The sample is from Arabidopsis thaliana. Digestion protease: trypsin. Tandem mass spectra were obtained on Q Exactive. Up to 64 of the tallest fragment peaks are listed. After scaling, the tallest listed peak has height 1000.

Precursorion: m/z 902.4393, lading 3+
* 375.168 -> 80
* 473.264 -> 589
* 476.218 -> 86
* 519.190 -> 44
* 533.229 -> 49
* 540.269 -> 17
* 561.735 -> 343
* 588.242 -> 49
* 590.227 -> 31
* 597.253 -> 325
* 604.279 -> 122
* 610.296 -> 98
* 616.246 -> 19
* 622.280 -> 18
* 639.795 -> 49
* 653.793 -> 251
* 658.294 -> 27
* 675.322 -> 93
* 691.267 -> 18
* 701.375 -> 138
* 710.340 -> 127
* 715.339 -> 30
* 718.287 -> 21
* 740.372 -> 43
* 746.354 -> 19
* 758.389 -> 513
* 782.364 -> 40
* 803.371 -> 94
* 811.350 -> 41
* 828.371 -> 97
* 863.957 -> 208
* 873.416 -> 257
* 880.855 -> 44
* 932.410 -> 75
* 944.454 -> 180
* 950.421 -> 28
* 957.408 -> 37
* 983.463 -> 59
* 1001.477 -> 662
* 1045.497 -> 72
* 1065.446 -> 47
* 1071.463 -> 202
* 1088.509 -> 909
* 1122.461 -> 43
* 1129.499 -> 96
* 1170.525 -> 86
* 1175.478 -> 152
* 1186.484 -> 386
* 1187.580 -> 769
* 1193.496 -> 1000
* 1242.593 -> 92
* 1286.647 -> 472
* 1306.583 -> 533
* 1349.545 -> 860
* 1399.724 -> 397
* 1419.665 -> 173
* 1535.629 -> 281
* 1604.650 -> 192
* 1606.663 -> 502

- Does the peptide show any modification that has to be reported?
  Yes. Modification(s): oxidation on M2 and oxidation on M9.

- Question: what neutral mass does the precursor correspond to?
  2704.296 Da, which is the difference m/z − 1.00728 multiplied by 3.

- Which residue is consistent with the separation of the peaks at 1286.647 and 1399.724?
  The peaks are 113.077 apart, matching leucine or isoleucine (L/I) with residue mass 113.084.

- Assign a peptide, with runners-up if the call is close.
  NM(ox)ITGAAQM(ox)DGAILVVSGADGPMPQTK, very strong, 99%

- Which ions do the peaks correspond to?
  1193.50 [b12]; 1088.51 [y11]; 1187.58 [y12]; 1001.48 [y10]; 1306.58 [b13]; 758.39 [y7]; 1286.65 [y13]; 1399.72 [y14]; 873.42 [y8]; 944.45 [y9]; 1419.67 [b14]; 1175.48 [b12-H2O]; 701.38 [y6]; 604.28 [b6]; 1129.50 [b12-CH4SO]; 803.37 [b8]; 675.32 [b7]; 476.22 [b4]; 375.17 [b3]; 932.41 [b9-H2O]; 983.46 [y10-H2O]; 1065.45 [b10]; 1122.46 [b11]; 740.37 [y7-H2O]; 950.42 [b9]; 658.29 [b7-NH3]

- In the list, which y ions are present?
  y6, y7, y8, y9, y10, y11, y12, y13 and y14.

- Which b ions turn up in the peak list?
  b3, b4, b6, b7, b8, b9, b10, b11, b12, b13 and b14.

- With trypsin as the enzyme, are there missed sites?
  None.

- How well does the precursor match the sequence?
  The theoretical value, m/z 902.4363, yields a relative error of +3.3 ppm.